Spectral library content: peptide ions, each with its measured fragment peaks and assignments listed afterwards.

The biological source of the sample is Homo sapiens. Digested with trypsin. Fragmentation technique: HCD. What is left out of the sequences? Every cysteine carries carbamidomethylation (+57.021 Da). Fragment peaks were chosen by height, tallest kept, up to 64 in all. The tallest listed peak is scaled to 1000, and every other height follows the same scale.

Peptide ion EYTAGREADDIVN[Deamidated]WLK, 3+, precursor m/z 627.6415
* 101.071 -- 177
* 102.055 -- 426 (a1)
* 104.053 -- 190
* 110.071 -- 415
* 114.055 -- 70
* 120.081 -- 1000
* 129.102 -- 761 (y1-H2O)
* 130.065 -- 238
* 130.086 -- 544 (y1-NH3)
* 133.061 -- 65
* 136.076 -- 988 (Y immonium)
* 143.118 -- 211
* 147.113 -- 745 (y1)
* 159.091 -- 381 (W immonium)
* 171.113 -- 117
* 173.092 -- 63 (int TA)
* 173.129 -- 112
* 185.165 -- 181
* 187.071 -- 169 (int AD)
* 199.181 -- 210
* 201.123 -- 309 (int DI-CO)
* 207.112 -- 133
* 229.118 -- 69 (int DI)
* 233.164 -- 65
* 244.092 -- 72
* 245.077 -- 72
* 247.108 -- 337
* 249.160 -- 137
* 260.197 -- 291 (y2)
* 265.118 -- 493 (a2)
* 272.174 -- 62
* 274.118 -- 68 (int N[Deamidated]W-CO)
* 275.101 -- 67 (b2-H2O)
* 293.113 -- 133 (b2)
* 302.113 -- 161 (int N[Deamidated]W)
* 358.137 -- 164
* 376.151 -- 198 (b3-H2O)
* 401.180 -- 162 (int VN[Deamidated]W)
* 446.276 -- 289 (y3)
* 488.248 -- 66
* 494.742 -- 122
* 551.763 -- 130
* 560.273 -- 157
* 561.304 -- 468 (y4)
* 573.286 -- 70
* 605.317 -- 69
* 644.264 -- 126
* 660.376 -- 441 (y5)
* 661.363 -- 157
* 701.327 -- 112
* 708.854 -- 183 (y12(2+))
* 709.354 -- 198 (y12(2+) 13C)
* 715.296 -- 191
* 744.377 -- 211 (y13(2+))
* 748.348 -- 148
* 794.903 -- 365 (y14(2+))
* 795.405 -- 496 (y14(2+) 13C)
* 816.346 -- 161
* 828.390 -- 67
* 872.453 -- 64
* 929.430 -- 72
* 1072.426 -- 70
* 1090.442 -- 385 (b10-H2O)
* 1143.516 -- 113
Estimated probability: 0.99